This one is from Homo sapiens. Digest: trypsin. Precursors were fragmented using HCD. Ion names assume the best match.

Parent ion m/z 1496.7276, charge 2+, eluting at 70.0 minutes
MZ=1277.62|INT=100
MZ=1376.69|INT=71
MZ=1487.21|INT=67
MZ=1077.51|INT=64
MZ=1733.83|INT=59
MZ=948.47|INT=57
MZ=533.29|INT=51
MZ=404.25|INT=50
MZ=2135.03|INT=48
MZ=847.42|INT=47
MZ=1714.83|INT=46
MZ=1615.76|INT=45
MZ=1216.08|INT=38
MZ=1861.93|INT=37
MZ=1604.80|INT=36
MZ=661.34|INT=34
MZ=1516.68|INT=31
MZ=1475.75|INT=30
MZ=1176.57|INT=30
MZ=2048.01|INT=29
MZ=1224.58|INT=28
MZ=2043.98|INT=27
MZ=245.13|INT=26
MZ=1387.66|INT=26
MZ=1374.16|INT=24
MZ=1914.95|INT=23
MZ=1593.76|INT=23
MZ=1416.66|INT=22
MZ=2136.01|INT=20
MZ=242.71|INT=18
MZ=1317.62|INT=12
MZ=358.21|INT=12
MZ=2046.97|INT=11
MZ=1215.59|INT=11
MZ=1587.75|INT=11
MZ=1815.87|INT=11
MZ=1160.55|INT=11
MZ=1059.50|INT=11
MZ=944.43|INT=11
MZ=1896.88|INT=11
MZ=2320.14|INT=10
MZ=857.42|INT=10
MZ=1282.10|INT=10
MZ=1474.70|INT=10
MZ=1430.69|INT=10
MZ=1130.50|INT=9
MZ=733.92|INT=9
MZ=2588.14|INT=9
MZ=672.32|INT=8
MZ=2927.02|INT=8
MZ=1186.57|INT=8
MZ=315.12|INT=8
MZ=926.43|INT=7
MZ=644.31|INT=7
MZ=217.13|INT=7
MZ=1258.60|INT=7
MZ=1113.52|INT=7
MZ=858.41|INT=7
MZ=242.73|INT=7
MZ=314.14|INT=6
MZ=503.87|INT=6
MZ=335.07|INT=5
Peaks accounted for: y11 1277.62; y12 1376.69; p-H2O^2 1487.21; y9 1077.51; y15 1733.83; y8 948.47; y5 533.29; y4 404.25; y18 2135.03; y7 847.42; b15 1714.83; b14 1615.76; y21-NH3^2 1216.08; y16 1861.93; y14 1604.80; y6 661.34; b13 1516.68; y13 1475.75; y10 1176.57; y17 2048.01; y21^2 1224.58; b18 2043.98; b2 245.13; b12 1387.66; y24^2 1374.16; b17 1914.95; y23^2 1317.62; b3 358.21; y21-H2O^2 1215.59; b16 1815.87; y20^2 1160.55; y9-H2O 1059.50; b9 944.43; y22^2 1282.10; y25^2 1430.69; b10 1130.50; b6 672.32; internal-ADQ 315.12; b9-H2O 926.43; y6-NH3 644.31; a2 217.13; b11 1258.60; y15-H2O^2 858.41; internal-QGQ 314.14
Top candidate: MLLADQGQSWKEEVVTVETWQEGSLK picked at isotope +1, probability 90%
Mods: none; Elemental formula: C132H207N33O44S; Theoretical neutral mass: 2990.4695 Da; Intensity explained: 86%; Backbone bonds with an ion: 21 of 25; Protein: Glutathione S-transferase P (GSTP1, P09211); Position in protein: 20-45; Residues whose order the peaks leave open: G7-Q8, G23-K26